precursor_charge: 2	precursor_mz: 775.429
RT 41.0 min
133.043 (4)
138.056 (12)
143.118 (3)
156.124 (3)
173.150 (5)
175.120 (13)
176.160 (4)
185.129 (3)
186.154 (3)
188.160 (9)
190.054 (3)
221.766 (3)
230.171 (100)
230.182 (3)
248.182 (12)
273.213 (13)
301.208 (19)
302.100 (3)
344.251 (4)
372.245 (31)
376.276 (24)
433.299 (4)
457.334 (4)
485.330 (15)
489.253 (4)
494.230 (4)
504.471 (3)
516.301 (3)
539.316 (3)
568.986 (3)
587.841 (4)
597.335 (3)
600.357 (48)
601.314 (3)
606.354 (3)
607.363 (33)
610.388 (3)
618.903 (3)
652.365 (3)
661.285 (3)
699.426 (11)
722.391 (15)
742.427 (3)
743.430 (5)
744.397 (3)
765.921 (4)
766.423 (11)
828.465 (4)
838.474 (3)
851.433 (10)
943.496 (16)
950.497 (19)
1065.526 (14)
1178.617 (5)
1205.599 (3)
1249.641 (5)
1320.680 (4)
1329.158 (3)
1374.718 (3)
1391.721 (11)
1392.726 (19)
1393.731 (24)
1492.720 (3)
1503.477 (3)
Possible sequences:
* [TMT6plex]-AAIDVEDSSGK[TMT6plex] - 99%
Modifications: a TMT 6/10/11-plex tag on the N-terminus and a TMT 6/10/11-plex tag on K11
Molecular formula: C60[13C]8H114N14[15N]2O24
Explained intensity: 66%
Protein: AHNAK nucleoprotein (AHNAK, A0A669F3B5)
Protein's organism: Oreochromis niloticus
Neutral mass: 1548.843 Da
Order taken from the database: none
Assignments:
230.171: intact tag
600.357: b4
607.363: y4
372.245: b2
376.276: y1
301.208: b1
950.497: y7
943.496: b7
722.391: y5
485.330: b3
1065.526: y8
273.213: a1
766.423: parent-H2O++
699.426: b5
851.433: y6
1178.617: y9
1249.641: y10
433.299: y2
344.251: a2
828.465: b6
457.334: a3
185.129: internal AI

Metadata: The origin of the sample is Oreochromis niloticus niloticus. Conditions of this sample: fraction: 5. Protein cleavage by trypsin. Instrument: Q Exactive (fragmentation by HCD).